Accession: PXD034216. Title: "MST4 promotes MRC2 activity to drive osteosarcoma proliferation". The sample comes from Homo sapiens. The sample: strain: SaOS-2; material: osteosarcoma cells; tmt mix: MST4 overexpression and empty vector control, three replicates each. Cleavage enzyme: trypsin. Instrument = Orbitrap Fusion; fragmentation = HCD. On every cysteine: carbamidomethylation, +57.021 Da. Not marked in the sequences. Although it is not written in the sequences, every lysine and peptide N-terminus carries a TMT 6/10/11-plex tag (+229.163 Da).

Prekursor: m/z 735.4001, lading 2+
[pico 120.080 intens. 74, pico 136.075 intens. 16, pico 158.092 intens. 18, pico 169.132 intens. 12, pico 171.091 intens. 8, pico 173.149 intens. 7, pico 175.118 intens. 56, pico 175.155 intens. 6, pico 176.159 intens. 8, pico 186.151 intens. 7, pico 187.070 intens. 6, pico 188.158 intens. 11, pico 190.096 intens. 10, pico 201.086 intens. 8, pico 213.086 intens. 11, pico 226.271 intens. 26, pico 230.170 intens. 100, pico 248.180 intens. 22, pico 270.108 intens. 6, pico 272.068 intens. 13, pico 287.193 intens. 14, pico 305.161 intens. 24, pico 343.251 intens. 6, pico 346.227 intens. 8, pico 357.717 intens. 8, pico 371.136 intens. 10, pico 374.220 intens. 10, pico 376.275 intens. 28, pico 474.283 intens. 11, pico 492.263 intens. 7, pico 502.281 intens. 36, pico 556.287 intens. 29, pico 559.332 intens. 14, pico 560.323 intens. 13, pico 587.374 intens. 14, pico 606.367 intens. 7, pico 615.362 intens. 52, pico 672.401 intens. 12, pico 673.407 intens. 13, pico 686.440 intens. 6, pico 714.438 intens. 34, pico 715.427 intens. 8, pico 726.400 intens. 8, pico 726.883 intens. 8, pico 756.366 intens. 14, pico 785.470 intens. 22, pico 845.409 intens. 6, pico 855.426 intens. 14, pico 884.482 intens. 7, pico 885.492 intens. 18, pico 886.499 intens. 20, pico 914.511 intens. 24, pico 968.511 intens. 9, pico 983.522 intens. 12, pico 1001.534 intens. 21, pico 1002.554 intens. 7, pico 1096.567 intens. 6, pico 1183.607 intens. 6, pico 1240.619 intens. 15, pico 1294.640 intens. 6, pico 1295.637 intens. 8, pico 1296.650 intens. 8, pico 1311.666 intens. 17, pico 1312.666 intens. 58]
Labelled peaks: y1 = 175.118 | y4 = 556.287 | y6 = 756.366 | y7 = 855.426 | y8 = 968.511 | y9 = 1096.567 | y10 = 1183.607 | b1 = 287.193 | b2 = 374.220 | b3 = 502.281 | b4 = 615.362 | b5 = 714.438 | b6 = 785.470 | b7 = 914.511 | b8 = 1001.534 | y1-NH3 = 158.092 | y2-NH3 = 305.161 | b8-H2O = 983.522 | a2 = 346.227 | a3 = 474.283 | a4 = 587.374 | a5 = 686.440 | precursor-H2O^2 = 726.400 | precursor-NH3^2 = 726.883 | int AE = 201.086 | imm(F) = 120.080 | intact tag = 230.170
Candidate sequences:
1. GSQLVAESFFR 0.99
Molecular formula: C64[13C]4H105N16[15N]O19; Calculated mass: 1468.7877 Da; Mass error: -1.4 ppm; Matched intensity: 58%; Cleavages seen: 9 of 10; Source protein: Transcription factor E2F8 (E2F8, A0AVK6); Position in protein: 815-825; Protein's organism: Homo sapiens; Neutral mass: 1468.786 Da